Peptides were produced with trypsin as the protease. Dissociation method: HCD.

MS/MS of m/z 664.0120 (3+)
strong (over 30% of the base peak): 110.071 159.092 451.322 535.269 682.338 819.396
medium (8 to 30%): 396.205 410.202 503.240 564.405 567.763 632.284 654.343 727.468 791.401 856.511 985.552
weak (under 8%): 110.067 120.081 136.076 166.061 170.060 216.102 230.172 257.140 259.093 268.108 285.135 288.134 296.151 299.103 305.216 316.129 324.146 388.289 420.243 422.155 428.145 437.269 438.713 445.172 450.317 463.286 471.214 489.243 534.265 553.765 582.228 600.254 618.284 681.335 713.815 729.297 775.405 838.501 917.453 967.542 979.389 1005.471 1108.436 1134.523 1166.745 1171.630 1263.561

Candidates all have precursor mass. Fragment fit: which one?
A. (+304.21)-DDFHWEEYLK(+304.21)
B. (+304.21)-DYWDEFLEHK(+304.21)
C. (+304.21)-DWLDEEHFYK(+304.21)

Chosen: A ((+304.21)-DDFHWEEYLK(+304.21)). Matching the b and y ions to the spectrum gives 18 for A, 2 for B and 2 for C.

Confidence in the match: 99%
Fragment ions: y1 +K(+304.21) (451.322); y2 +L (564.405); y3 +Y (727.468); y4 +E (856.511); y5 +E (985.552); y6 +W (1171.630); b1 +(+304.21)-D (420.243); b2 +D (535.269); b3 +F (682.338); b4 +H (819.396); b4^2 (410.202); b5 +W (1005.471); b5^2 (503.240); b6 +E (1134.523); b6^2 (567.763); b7 +E (1263.561); b7^2 (632.284); b8^2 +Y (713.815); y4-H2O (838.501); y5-H2O (967.542); a3 (654.343); a4 (791.401); internal-FH-CO (257.140); internal-EE (259.093); internal-FH (285.135); internal-WE-CO (288.134); internal-HW-CO (296.151); internal-WE (316.129); internal-HW (324.146); internal-EEY (422.155); internal-WEE (445.172); internal-FHW (471.214); internal-HWEE (582.228); internal-FHWE (600.254); imm. H (110.071); imm. F (120.081); imm. Y (136.076); imm. W (159.092); tag ion (305.216)